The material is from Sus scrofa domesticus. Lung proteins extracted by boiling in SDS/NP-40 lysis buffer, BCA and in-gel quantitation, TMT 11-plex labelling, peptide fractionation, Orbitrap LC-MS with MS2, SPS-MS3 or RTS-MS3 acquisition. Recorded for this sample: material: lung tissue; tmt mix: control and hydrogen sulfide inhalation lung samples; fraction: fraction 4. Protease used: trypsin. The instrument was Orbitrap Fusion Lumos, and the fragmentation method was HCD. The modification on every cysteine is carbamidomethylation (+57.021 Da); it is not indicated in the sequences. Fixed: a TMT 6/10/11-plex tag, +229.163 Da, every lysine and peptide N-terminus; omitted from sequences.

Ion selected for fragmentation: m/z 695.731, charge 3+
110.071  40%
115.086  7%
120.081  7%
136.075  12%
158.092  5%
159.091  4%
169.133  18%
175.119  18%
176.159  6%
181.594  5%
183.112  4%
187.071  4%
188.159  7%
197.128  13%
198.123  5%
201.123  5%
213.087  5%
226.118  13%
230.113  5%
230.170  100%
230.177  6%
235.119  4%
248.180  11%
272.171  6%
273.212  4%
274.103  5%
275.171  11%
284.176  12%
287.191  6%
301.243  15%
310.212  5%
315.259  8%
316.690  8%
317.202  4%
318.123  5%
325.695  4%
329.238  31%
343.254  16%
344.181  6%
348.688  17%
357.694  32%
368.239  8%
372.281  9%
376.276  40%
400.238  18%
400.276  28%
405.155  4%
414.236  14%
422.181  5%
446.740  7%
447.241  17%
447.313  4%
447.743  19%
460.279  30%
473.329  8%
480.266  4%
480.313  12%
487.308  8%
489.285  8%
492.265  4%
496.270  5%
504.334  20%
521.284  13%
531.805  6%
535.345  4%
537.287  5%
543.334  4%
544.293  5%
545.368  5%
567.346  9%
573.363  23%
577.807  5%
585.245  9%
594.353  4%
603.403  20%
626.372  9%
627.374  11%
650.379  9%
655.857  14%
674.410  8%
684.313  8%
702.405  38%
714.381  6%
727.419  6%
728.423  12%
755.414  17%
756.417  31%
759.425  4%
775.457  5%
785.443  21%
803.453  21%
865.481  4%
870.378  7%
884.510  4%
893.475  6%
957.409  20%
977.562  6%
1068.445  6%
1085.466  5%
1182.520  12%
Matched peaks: 376.28 is y1, 504.33 is y2, 603.40 is y3, 343.25 is b1, 480.31 is b2, 567.35 is b3, 284.18 is b3^2, 714.38 is b4, 357.69 is b4^2, 414.24 is b5^2, 521.28 is b7^2, 487.31 is y2-NH3, 275.17 is b3-H2O^2, 650.38 is b4-CH4SO, 348.69 is b4-H2O^2, 977.56 is b7-CH4SO, 315.26 is a1, 110.07 is immonium H, 230.17 is tag ion
Candidate peptides:
  LHSM(+15.99)IVDLDNVVQK [0.99]
Chemical formula: C86[13C]8H159N21[15N]2O27S
Explained intensity: 33%
Observed mass: 2084.171 Da
Residues whose order the peaks leave open: V6-D7, L8-V11